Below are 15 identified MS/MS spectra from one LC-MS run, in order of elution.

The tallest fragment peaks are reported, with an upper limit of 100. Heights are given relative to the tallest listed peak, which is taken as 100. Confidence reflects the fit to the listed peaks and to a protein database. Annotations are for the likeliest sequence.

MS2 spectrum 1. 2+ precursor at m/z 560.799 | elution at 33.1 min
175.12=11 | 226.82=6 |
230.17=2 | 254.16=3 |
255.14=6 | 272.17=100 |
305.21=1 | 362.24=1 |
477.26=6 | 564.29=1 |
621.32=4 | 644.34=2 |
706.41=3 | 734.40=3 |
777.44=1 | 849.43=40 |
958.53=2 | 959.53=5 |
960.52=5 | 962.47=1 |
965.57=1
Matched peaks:
m/z 175.12: y(1)
m/z 272.17: y(2)
m/z 644.34: y(6)
m/z 362.24: b(1)
m/z 477.26: b(2)
m/z 564.29: b(3)
m/z 621.32: b(4)
m/z 734.40: b(5)
m/z 849.43: b(6)
m/z 254.16: y(2)-H2O
m/z 255.14: y(2)-NH3
m/z 706.41: a(5)
m/z 305.21: tag ion
Sequence: [TMTpro]-GDSGIDPR
Confidence: 0.99
Next best: none
Chemical formula: C40[13C]7H78N12[15N]2O17
Calculated mass: 1119.5845 Da
Bond coverage: 7 of 7
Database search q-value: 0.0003
From protein: Cys/Met metabolism lyase (PLP-dependent) (Bd1386, Q6MN74)
Location: 394-401
Protein's organism: Bdellovibrio bacteriovorus

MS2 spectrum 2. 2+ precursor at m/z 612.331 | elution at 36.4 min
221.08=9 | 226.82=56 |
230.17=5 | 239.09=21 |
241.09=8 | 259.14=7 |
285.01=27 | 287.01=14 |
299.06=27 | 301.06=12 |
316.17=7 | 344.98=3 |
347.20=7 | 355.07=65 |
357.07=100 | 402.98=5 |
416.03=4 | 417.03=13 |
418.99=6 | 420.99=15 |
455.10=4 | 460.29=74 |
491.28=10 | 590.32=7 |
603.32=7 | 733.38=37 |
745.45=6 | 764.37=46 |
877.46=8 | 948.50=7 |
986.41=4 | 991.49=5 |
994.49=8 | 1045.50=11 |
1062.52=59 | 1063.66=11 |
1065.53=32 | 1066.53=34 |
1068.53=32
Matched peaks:
m/z 347.20: y(3)
m/z 460.29: y(4)
m/z 733.38: y(7)
m/z 491.28: b(2)
m/z 764.37: b(5)
m/z 877.46: b(6)
m/z 948.50: b(7)
m/z 259.14: y(2)-NH3
m/z 603.32: prec-H2O^2
Sequence: [TMTpro]-ADSADLATR
Confidence: 0.99
Next best: none
Chemical formula: C44[13C]7H87N13[15N]2O19
Calculated mass: 1222.6478 Da
Bond coverage: 4 of 8
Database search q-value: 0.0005
From protein: Chemotaxis protein (cheW, Q6MQA0)
Location: 102-110
Protein's organism: Bdellovibrio bacteriovorus

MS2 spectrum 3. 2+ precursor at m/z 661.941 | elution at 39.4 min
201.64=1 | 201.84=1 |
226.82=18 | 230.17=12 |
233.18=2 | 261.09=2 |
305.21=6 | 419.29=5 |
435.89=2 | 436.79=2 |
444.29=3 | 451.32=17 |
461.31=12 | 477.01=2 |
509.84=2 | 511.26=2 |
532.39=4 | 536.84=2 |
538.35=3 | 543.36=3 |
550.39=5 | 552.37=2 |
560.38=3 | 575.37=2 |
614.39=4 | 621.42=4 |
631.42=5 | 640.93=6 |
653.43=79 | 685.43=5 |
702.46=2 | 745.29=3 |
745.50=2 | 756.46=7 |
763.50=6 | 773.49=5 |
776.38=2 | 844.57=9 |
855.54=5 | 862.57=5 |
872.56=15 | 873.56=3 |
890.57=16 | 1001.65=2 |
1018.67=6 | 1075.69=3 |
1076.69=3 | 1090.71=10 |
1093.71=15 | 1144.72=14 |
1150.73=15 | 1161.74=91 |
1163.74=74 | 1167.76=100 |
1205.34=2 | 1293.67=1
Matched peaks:
m/z 451.32: y(1)
m/z 550.39: y(2)
m/z 621.42: y(3)
m/z 763.50: y(5)
m/z 862.57: y(6)
m/z 461.31: b(1)
m/z 560.38: b(2)
m/z 631.42: b(3)
m/z 702.46: b(4)
m/z 773.49: b(5)
m/z 872.56: b(6)
m/z 436.79: b(6)^2
m/z 543.36: b(2)-NH3
m/z 614.39: b(3)-NH3
m/z 685.43: b(4)-NH3
m/z 756.46: b(5)-NH3
m/z 855.54: b(6)-NH3
m/z 532.39: a(2)
m/z 745.50: a(5)
m/z 844.57: a(6)
m/z 653.43: prec-NH3^2
m/z 305.21: tag ion
Sequence: [TMTpro]-RVAAAVK[TMTpro]
Confidence: 0.99
Next best: none
Chemical formula: C47[13C]14H109N13[15N]4O14
Calculated mass: 1321.8691 Da
Bond coverage: 6 of 6
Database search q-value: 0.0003
From protein: Small ribosomal subunit protein bS18 (rpsR, Q6MPB8)
Location: 52-58
Protein's organism: Bdellovibrio bacteriovorus

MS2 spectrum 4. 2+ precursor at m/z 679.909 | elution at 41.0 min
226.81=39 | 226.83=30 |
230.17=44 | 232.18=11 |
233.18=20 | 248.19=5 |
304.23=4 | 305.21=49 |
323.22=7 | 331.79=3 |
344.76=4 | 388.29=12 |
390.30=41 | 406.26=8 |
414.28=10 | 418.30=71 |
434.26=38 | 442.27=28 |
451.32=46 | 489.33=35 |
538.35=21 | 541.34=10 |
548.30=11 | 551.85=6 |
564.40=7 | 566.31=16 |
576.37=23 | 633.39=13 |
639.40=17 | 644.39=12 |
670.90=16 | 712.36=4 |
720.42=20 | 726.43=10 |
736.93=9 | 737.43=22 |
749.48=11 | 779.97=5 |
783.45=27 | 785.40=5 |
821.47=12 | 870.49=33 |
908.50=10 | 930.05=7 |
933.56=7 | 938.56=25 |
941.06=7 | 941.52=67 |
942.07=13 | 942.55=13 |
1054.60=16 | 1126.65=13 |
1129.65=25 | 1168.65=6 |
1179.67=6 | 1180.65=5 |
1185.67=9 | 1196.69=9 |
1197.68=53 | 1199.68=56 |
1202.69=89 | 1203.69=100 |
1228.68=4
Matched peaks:
m/z 451.32: y(1)
m/z 538.35: y(2)
m/z 639.40: y(3)
m/z 726.43: y(4)
m/z 783.45: y(5)
m/z 870.49: y(6)
m/z 941.52: y(7)
m/z 418.30: b(1)
m/z 489.33: b(2)
m/z 576.37: b(3)
m/z 633.39: b(4)
m/z 720.42: b(5)
m/z 821.47: b(6)
m/z 908.50: b(7)
m/z 390.30: a(1)
m/z 670.90: prec-H2O^2
m/z 305.21: tag ion
Sequence: [TMTpro]-IASGSTSK[TMTpro]
Confidence: 0.99
Next best: none
Chemical formula: C46[13C]14H105N11[15N]4O19
Calculated mass: 1357.8062 Da
Bond coverage: 7 of 7
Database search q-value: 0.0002
From protein: DNA polymerase III subunit gamma/tau (dnaX, Q6MH32)
Location: 482-489
Protein's organism: Bdellovibrio bacteriovorus

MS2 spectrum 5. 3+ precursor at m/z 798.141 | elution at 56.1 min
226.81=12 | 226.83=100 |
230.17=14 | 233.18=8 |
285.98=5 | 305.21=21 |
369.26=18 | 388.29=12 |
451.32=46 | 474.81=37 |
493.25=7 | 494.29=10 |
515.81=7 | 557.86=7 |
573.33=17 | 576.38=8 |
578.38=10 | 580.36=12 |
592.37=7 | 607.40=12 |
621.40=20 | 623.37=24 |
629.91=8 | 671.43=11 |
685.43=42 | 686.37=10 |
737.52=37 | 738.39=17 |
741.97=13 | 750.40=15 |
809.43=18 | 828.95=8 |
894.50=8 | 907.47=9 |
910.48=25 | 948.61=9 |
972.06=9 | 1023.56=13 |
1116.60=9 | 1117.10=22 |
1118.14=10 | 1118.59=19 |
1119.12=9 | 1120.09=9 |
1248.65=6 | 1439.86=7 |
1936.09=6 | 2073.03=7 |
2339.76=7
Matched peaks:
m/z 451.32: y(1)
m/z 623.37: y(3)
m/z 738.39: y(4)
m/z 809.43: y(5)
m/z 910.48: y(6)
m/z 1023.56: y(7)
m/z 737.52: b(1)
m/z 369.26: b(1)^2
m/z 948.61: b(4)
m/z 474.81: b(4)^2
m/z 621.40: b(7)^2
m/z 685.43: b(8)^2
m/z 741.97: b(9)^2
m/z 305.21: tag ion
Sequence: [TMTpro]-K[TMTpro]PGGPPVQITADGDK[TMTpro]
Confidence: 0.99
Next best: none
Chemical formula: C88[13C]21H181N21[15N]6O31
Calculated mass: 2391.3943 Da
Bond coverage: 9 of 14
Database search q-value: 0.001
From protein: Uncharacterized protein (Bd2573, Q6MK40)
Location: 90-104
Protein's organism: Bdellovibrio bacteriovorus

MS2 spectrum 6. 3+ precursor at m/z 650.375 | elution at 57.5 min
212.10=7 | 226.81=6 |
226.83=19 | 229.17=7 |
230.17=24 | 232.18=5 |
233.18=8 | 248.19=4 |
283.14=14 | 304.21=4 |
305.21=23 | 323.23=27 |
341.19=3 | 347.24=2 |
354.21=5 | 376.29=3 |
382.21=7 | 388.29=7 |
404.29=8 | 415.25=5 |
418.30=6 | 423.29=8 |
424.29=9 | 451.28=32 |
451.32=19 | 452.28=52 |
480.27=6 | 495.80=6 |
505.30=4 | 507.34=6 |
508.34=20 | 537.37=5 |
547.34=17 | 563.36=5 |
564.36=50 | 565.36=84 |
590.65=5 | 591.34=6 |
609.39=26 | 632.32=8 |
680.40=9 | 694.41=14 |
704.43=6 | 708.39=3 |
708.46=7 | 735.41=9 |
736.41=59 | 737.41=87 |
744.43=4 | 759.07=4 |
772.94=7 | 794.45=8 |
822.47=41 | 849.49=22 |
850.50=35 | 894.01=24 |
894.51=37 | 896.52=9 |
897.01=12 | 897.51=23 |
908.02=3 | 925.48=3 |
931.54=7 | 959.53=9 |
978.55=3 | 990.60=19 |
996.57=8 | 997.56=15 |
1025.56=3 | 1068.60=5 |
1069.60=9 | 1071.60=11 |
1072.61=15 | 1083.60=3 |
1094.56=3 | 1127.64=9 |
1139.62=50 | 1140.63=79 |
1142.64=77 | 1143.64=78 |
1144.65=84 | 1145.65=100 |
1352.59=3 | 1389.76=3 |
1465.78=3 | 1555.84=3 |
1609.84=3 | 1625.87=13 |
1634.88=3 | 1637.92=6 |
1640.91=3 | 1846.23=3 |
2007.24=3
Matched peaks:
m/z 451.32: y(1)
m/z 508.34: y(2)
m/z 609.39: y(3)
m/z 708.46: y(4)
m/z 990.60: y(8)
m/z 495.80: y(8)^2
m/z 1127.64: y(9)
m/z 418.30: b(1)
m/z 547.34: b(2)
m/z 694.41: b(3)
m/z 822.47: b(4)
m/z 959.53: b(5)
m/z 480.27: b(5)^2
m/z 931.54: a(5)
m/z 305.21: tag ion
Sequence: [TMTpro]-LEFQHPGGAVTGK[TMTpro]
Confidence: 0.90
Next best: none
Chemical formula: C76[13C]14H143N19[15N]4O24
Calculated mass: 1948.1027 Da
Bond coverage: 9 of 12
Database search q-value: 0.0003
From protein: PrpF family protein (Bd2841, Q6MJD8)
Location: 165-177
Protein's organism: Bdellovibrio bacteriovorus

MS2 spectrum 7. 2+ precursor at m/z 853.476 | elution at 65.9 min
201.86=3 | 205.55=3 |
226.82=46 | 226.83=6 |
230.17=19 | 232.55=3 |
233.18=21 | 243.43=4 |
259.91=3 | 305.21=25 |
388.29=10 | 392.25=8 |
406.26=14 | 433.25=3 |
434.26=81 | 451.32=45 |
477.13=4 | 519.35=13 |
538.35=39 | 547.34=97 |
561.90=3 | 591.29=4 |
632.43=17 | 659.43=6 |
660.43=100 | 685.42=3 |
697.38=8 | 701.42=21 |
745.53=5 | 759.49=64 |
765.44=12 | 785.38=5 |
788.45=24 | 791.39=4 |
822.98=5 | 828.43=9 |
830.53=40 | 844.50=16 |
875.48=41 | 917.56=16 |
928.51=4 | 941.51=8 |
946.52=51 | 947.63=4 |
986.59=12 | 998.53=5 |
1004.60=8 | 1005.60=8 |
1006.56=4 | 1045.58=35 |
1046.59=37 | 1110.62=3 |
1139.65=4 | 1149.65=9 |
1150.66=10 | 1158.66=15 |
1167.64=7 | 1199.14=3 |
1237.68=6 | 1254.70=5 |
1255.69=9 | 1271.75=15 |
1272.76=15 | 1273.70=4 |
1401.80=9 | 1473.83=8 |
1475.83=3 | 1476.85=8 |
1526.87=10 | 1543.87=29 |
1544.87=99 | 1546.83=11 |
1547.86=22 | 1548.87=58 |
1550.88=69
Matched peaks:
m/z 451.32: y(1)
m/z 765.44: y(4)
m/z 1110.62: y(7)
m/z 1167.64: y(8)
m/z 392.25: b(1)
m/z 697.38: b(4)
m/z 828.43: b(5)
m/z 941.51: b(6)
m/z 998.53: b(7)
m/z 305.21: tag ion
Sequence: [TMTpro]-SFGTMIGEQK[TMTpro]
Confidence: 0.90
Next best: none
Chemical formula: C63[13C]14H126N14[15N]4O22S
Calculated mass: 1704.9366 Da
Bond coverage: 8 of 9
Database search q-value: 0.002
From protein: histidine kinase (cheA, Q6MQA1)
Location: 532-541
Protein's organism: Bdellovibrio bacteriovorus
Probable second peptide in the scan: [TMTpro]-ELIVASSYSK[TMTpro] (2+), giving y(2) 538.35, b(2) 547.34, b(3) 660.43, y(3) 701.42, b(4) 759.49, y(4) 788.45, b(5) 830.53, y(5) 875.48, b(6) 917.56, y(6) 946.52, b(7) 1004.60, y(7) 1045.58, y(9) 1271.75

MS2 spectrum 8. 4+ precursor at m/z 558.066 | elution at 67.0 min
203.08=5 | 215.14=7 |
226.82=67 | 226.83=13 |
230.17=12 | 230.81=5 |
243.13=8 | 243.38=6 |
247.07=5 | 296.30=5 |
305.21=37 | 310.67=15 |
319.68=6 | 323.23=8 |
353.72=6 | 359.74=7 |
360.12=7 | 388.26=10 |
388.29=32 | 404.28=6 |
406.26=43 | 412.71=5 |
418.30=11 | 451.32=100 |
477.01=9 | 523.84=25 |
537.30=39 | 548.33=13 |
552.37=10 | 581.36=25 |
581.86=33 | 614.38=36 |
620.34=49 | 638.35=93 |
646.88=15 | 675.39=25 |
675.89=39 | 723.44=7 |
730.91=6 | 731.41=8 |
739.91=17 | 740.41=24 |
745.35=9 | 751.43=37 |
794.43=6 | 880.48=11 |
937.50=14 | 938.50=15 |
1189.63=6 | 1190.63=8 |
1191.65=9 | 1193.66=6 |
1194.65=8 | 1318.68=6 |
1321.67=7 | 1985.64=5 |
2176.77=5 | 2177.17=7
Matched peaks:
m/z 451.32: y(1)
m/z 614.38: y(2)
m/z 523.84: y(3)^2
m/z 581.36: y(4)^2
m/z 646.88: y(5)^2
m/z 675.39: y(6)^2
m/z 739.91: y(7)^2
m/z 406.26: b(1)
m/z 537.30: b(2)
m/z 638.35: b(3)
m/z 751.43: b(4)
m/z 880.48: b(5)
m/z 937.50: b(6)
m/z 730.91: y(7)-H2O^2
m/z 620.34: b(3)-H2O
m/z 723.44: a(4)
m/z 215.14: internal TL
m/z 243.13: internal LE
m/z 247.07: internal MD
m/z 548.33: internal DK[TMTpro]
m/z 305.21: tag ion
m/z 581.86: y(4)^2 isotope
m/z 675.89: y(6)^2 isotope
m/z 731.41: y(7)-H2O^2 isotope
m/z 740.41: y(7)^2 isotope
m/z 938.50: b(6) isotope
Sequence: [TMTpro]-TMTLEGMDK[TMTpro]YK[TMTpro]
Confidence: 0.99
Next best: none
Chemical formula: C80[13C]21H168N16[15N]6O28S2
Calculated mass: 2228.2366 Da
Bond coverage: 10 of 10
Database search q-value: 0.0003
From protein: DNA topoisomerase 1 (topA, Q6MP96)
Location: 610-620
Protein's organism: Bdellovibrio bacteriovorus

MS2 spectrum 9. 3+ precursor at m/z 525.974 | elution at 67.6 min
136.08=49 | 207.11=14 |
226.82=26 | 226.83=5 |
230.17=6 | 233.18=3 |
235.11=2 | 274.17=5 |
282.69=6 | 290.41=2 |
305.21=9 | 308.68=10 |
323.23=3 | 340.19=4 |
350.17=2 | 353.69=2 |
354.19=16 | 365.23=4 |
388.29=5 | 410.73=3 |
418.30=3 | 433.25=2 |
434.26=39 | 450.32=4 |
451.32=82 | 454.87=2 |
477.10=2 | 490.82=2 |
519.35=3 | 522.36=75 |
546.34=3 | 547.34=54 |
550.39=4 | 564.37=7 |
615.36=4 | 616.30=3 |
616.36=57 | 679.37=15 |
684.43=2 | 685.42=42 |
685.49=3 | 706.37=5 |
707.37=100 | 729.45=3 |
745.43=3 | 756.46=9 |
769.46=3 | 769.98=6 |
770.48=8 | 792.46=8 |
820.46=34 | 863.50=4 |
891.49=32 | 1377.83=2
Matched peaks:
m/z 451.32: y(1)
m/z 522.36: y(2)
m/z 685.42: y(3)
m/z 756.46: y(4)
m/z 434.26: b(1)
m/z 547.34: b(2)
m/z 707.37: b(3)
m/z 820.46: b(4)
m/z 891.49: b(5)
m/z 519.35: a(2)
m/z 679.37: a(3)
m/z 792.46: a(4)
m/z 863.50: a(5)
m/z 207.11: internal AY-CO
m/z 235.11: internal AY
m/z 136.08: Y immonium
m/z 305.21: tag ion
Sequence: [TMTpro]-ELC[Carbamidomethyl]LAYAK[TMTpro]
Confidence: 0.99
Next best: none
Chemical formula: C59[13C]14H120N12[15N]4O19S
Calculated mass: 1574.8987 Da
Bond coverage: 7 of 7
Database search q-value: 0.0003
From protein: TolQ protein (tolQ, Q6MQI9)
Location: 198-205
Protein's organism: Bdellovibrio bacteriovorus

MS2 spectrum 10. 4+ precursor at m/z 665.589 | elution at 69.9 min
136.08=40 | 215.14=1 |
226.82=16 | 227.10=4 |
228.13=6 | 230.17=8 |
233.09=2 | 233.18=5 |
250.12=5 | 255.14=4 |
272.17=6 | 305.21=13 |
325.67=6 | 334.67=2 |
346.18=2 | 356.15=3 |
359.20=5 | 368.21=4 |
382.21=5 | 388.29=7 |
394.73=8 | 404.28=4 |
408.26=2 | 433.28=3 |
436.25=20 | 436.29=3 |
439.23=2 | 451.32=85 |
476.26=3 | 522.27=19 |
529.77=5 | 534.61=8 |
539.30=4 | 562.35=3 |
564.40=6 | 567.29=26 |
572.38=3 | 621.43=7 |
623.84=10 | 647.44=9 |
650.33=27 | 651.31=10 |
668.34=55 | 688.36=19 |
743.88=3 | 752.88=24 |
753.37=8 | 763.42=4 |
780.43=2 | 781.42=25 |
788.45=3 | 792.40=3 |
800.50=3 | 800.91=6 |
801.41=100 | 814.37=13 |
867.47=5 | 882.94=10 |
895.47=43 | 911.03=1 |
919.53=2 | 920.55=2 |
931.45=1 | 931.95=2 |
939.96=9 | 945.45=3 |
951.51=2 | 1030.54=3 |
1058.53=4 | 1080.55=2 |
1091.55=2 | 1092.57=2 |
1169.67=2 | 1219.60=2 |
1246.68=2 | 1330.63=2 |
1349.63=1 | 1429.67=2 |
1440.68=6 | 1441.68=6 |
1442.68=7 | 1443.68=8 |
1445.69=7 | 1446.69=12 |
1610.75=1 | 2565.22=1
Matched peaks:
m/z 272.17: y(2)
m/z 359.20: y(3)
m/z 522.27: y(4)
m/z 651.31: y(5)
m/z 814.37: y(6)
m/z 1246.68: y(7)
m/z 623.84: y(7)^2
m/z 688.36: y(8)^2
m/z 752.88: y(9)^2
m/z 801.41: y(10)^2
m/z 534.61: y(10)^3
m/z 882.94: y(11)^2
m/z 939.96: y(12)^2
m/z 436.25: b(1)
m/z 567.29: b(2)
m/z 668.34: b(3)
m/z 781.42: b(4)
m/z 895.47: b(5)
m/z 1058.53: b(6)
m/z 255.14: y(2)-NH3
m/z 743.88: y(9)-H2O^2
m/z 792.40: y(10)-H2O^2
m/z 931.45: y(12)-NH3^2
m/z 650.33: b(3)-H2O
m/z 763.42: b(4)-H2O
m/z 408.26: a(1)
m/z 539.30: a(2)
m/z 867.47: a(5)
m/z 1030.54: a(6)
m/z 215.14: internal TL
m/z 227.10: internal PE
m/z 228.13: internal LN
m/z 346.18: internal MTL
m/z 356.15: internal PEE
m/z 562.35: internal EK[TMTpro]
m/z 788.45: internal PEEK[TMTpro]
m/z 951.51: internal PEEK[TMTpro]Y
m/z 1080.55: internal PEEK[TMTpro]YE
m/z 136.08: Y immonium
m/z 305.21: tag ion
m/z 931.95: y(12)-NH3^2 isotope
Sequence: [TMTpro]-MMTLNYPEEK[TMTpro]YEYSPR
Confidence: 0.99
Next best: none
Chemical formula: C107[13C]14H185N23[15N]4O35S2
Calculated mass: 2658.3319 Da
Bond coverage: 14 of 15
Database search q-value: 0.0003
From protein: NADH-quinone oxidoreductase subunit I (nuoI, Q6MIR9)
Location: 39-54
Protein's organism: Bdellovibrio bacteriovorus

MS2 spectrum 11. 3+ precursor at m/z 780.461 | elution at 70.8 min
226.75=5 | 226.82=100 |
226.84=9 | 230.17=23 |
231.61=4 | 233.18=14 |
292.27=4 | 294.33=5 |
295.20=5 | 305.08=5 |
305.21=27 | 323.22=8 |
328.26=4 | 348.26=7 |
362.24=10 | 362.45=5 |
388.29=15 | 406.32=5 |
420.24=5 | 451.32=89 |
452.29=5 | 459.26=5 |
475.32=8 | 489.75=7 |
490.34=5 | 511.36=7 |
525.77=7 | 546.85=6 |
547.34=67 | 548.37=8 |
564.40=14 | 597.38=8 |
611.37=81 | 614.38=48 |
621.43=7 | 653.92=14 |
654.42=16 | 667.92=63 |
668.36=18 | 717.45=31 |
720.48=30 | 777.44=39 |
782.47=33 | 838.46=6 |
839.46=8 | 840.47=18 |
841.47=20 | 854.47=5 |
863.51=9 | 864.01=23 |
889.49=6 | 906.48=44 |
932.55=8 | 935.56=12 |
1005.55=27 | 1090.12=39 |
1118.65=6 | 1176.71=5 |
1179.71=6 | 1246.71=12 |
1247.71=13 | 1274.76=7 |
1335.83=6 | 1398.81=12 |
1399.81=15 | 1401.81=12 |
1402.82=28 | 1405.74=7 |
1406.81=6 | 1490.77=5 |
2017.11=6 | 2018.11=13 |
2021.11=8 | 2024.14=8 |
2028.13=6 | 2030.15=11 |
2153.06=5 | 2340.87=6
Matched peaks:
m/z 451.32: y(1)
m/z 614.38: y(2)
m/z 777.44: y(3)
m/z 906.48: y(4)
m/z 1005.55: y(5)
m/z 1118.65: y(6)
m/z 1246.71: y(7)
m/z 362.24: b(1)
m/z 475.32: b(2)
m/z 547.34: b(5)^2
m/z 611.37: b(6)^2
m/z 667.92: b(7)^2
m/z 717.45: b(8)^2
m/z 863.51: b(10)^2
m/z 305.21: tag ion
m/z 1247.71: y(7) isotope
Sequence: [TMTpro]-GLK[TMTpro]ADQIVEYYK[TMTpro]
Confidence: 0.99
Next best: none
Chemical formula: C90[13C]21H178N18[15N]6O29
Calculated mass: 2338.3718 Da
Bond coverage: 9 of 11
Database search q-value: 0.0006
From protein: nitrite reductase (cytochrome; ammonia-forming) (nrfA, Q6MJF3)
Location: 265-276
Protein's organism: Bdellovibrio bacteriovorus

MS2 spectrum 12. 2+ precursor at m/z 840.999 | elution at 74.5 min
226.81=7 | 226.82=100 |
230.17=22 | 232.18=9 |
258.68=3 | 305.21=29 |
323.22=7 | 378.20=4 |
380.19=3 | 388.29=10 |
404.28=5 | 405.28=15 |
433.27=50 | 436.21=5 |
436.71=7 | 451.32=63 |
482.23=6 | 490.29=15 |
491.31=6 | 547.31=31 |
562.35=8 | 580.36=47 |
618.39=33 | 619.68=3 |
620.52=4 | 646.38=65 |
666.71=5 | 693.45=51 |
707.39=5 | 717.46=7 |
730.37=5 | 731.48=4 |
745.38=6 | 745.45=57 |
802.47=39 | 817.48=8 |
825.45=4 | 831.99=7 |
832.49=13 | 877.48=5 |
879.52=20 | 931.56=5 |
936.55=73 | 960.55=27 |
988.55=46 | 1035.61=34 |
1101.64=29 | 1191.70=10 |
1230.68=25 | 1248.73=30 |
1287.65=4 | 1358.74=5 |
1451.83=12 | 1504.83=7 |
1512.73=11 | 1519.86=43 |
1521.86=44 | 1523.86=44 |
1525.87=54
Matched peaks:
m/z 451.32: y(1)
m/z 580.36: y(2)
m/z 693.45: y(3)
m/z 879.52: y(4)
m/z 936.55: y(5)
m/z 1035.61: y(6)
m/z 1191.70: y(8)
m/z 1248.73: y(9)
m/z 433.27: b(1)
m/z 490.29: b(2)
m/z 547.31: b(3)
m/z 646.38: b(4)
m/z 745.45: b(5)
m/z 802.47: b(6)
m/z 988.55: b(7)
m/z 1101.64: b(8)
m/z 1230.68: b(9)
m/z 562.35: y(2)-H2O
m/z 405.28: a(1)
m/z 618.39: a(4)
m/z 717.46: a(5)
m/z 960.55: a(7)
m/z 831.99: prec-H2O^2
m/z 832.49: prec-NH3^2
m/z 305.21: tag ion
Sequence: [TMTpro]-QGGVVGWIEK[TMTpro]
Confidence: 0.99
Next best: none
Chemical formula: C65[13C]14H127N15[15N]4O20
Calculated mass: 1679.9856 Da
Bond coverage: 9 of 9
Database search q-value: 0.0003
From protein: peptidylprolyl isomerase (ppiC, Q6MRQ6)
Location: 220-229
Protein's organism: Bdellovibrio bacteriovorus

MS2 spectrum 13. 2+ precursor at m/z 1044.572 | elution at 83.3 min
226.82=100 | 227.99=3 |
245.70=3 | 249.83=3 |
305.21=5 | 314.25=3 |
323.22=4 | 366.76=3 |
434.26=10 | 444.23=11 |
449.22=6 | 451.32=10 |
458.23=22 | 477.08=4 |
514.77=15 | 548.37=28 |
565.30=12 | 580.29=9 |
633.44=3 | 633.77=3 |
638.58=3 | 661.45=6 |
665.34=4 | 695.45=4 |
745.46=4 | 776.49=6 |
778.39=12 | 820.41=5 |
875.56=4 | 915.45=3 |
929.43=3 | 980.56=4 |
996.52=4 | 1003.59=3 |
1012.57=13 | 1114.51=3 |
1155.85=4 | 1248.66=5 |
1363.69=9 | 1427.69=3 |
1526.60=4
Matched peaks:
m/z 451.32: y(1)
m/z 548.37: y(2)
m/z 661.45: y(3)
m/z 776.49: y(4)
m/z 875.56: y(5)
m/z 434.26: b(1)
m/z 565.30: b(2)
m/z 820.41: b(5)
m/z 1114.51: b(7)
m/z 1427.69: b(10)
m/z 1248.66: b(9)-CH4SO
m/z 1363.69: b(10)-CH4SO
m/z 1012.57: prec-CH4SO^2
m/z 305.21: tag ion
Sequence: [TMTpro]-EMPSAM[Oxidation]FVVDLPK[TMTpro]
Confidence: 0.99
Next best: none
Chemical formula: C82[13C]14H156N16[15N]4O26S2
Calculated mass: 2087.1292 Da
Bond coverage: 9 of 12
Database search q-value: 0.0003
From protein: Small ribosomal subunit protein uS2 (rpsB, Q6MGY6)
Location: 156-168
Protein's organism: Bdellovibrio bacteriovorus

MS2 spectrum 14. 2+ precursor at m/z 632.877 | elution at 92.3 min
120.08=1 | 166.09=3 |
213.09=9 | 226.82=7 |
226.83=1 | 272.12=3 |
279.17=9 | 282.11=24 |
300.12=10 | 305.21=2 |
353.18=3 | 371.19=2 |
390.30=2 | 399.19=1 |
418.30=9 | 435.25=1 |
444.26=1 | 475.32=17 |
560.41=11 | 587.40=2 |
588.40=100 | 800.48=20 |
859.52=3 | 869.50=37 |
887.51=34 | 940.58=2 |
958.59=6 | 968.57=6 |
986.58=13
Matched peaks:
m/z 166.09: y(1)
m/z 279.17: y(2)
m/z 418.30: b(1)
m/z 475.32: b(2)
m/z 588.40: b(3)
m/z 800.48: b(5)
m/z 887.51: b(6)
m/z 986.58: b(7)
m/z 869.50: b(6)-H2O
m/z 968.57: b(7)-H2O
m/z 390.30: a(1)
m/z 560.41: a(3)
m/z 859.52: a(6)
m/z 958.59: a(7)
m/z 213.09: internal PD
m/z 282.11: internal PDS-H2O
m/z 300.12: internal PDS
m/z 399.19: internal PDSV
m/z 120.08: F immonium
m/z 305.21: tag ion
Sequence: [TMTpro]-LGLPDSVIF
Confidence: 0.99
Next best: none
Chemical formula: C54[13C]7H98N10[15N]2O16
Calculated mass: 1263.7399 Da
Bond coverage: 7 of 8
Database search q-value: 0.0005
From protein: Putative pyruvate, phosphate dikinase regulatory protein (Bd1093, Q6MNY2)
Location: 273-281
Protein's organism: Bdellovibrio bacteriovorus

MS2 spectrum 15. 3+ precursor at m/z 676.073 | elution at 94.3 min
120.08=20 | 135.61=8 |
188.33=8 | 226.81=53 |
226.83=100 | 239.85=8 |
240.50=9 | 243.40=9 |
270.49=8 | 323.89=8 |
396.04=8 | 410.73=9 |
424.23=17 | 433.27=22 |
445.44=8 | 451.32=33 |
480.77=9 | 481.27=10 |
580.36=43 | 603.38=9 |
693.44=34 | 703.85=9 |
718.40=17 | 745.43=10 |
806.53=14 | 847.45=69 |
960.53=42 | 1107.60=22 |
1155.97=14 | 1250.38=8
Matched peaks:
m/z 451.32: y(1)
m/z 580.36: y(2)
m/z 693.44: y(3)
m/z 806.53: y(4)
m/z 433.27: b(1)
m/z 603.38: b(3)
m/z 718.40: b(4)
m/z 847.45: b(5)
m/z 960.53: b(6)
m/z 1107.60: b(7)
m/z 120.08: F immonium
Sequence: [TMTpro]-QIGDEIFLLLEK[TMTpro]
Confidence: 0.99
Next best: none
Chemical formula: C82[13C]14H158N16[15N]4O26
Calculated mass: 2025.2007 Da
Bond coverage: 10 of 11
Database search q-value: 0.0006
From protein: Uncharacterized protein (Bd1687, Q6MME7)
Location: 132-143
Protein's organism: Bdellovibrio bacteriovorus

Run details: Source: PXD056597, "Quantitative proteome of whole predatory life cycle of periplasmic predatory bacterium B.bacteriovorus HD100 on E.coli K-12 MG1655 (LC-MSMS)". Organism of origin: Bdellovibrio bacteriovorus HD100. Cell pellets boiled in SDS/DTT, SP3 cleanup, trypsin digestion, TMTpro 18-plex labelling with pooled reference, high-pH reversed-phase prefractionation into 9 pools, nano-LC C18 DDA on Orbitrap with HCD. Sample details: strain: HD100 and K-12 MG1655; material: cell pellet; genotype: wild type; medium: Ca/HEPES buffer. Digestion protease: trypsin. What were the spectra measured on? Orbitrap Fusion Lumos.